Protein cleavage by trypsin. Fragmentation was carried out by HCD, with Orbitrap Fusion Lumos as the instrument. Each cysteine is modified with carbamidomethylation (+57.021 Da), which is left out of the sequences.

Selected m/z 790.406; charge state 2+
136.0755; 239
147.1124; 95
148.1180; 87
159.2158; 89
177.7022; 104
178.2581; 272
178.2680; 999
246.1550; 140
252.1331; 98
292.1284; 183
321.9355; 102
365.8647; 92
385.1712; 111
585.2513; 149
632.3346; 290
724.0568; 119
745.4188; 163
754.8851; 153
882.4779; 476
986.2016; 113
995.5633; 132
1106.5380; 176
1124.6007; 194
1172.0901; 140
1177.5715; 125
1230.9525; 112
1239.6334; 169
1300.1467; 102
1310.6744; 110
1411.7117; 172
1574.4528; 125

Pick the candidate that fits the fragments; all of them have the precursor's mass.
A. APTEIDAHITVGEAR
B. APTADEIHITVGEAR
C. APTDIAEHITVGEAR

Answer: B
The number of matched b and y ions is 7 for A, 11 for B and 8 for C.

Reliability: confident
Interpreted peaks: 882.4779: y8, 632.3346: y6, 1124.6007: y10, 1411.7117: y13, 1239.6334: y11, 745.4188: y7, 754.8851: y14++, 585.2513: b6, 246.1550: y2, 995.5633: y9, 385.1712: int PTAD, 1310.6744: y12, 252.1331: b3-H2O